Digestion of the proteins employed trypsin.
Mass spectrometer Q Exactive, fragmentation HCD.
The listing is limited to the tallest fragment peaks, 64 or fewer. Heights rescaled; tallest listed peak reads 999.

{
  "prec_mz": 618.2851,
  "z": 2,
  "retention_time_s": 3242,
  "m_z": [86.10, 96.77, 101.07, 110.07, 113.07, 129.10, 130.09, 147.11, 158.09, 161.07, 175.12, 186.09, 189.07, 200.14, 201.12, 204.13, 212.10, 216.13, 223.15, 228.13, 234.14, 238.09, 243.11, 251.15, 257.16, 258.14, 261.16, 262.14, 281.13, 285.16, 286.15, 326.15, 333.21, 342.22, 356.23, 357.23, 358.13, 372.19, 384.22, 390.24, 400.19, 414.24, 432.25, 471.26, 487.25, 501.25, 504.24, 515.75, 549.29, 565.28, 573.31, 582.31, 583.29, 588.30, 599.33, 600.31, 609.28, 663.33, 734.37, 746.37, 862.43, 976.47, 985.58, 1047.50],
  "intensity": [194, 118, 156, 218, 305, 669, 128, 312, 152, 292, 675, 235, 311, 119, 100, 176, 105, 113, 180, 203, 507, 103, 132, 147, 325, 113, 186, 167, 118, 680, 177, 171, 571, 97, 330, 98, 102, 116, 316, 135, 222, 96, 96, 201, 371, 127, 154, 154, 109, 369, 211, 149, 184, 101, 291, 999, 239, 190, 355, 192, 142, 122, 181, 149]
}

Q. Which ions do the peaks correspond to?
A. 147.11 -> y1 +K, 262.14 -> y2 +D, 549.29 -> y5 +SSI, 663.33 -> y6 +N, 734.37 -> y7 +A, 862.43 -> y8 +Q, 976.47 -> y9 +N, 1047.50 -> y10 +A, 189.07 -> b2 +GM, 129.10 -> y1-H2O, 130.09 -> y1-NH3, 515.75 -> y10-NH3 2+, 161.07 -> a2, 609.28 -> parent-H2O 2+, 86.10 -> imm L/I, 101.07 -> imm Q

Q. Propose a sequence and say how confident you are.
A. GMANQANSSIDK (confidence 0.99)

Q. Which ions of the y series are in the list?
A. y1, y2, y5, y6, y7, y8, y9 and y10.

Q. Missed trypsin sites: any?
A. None present.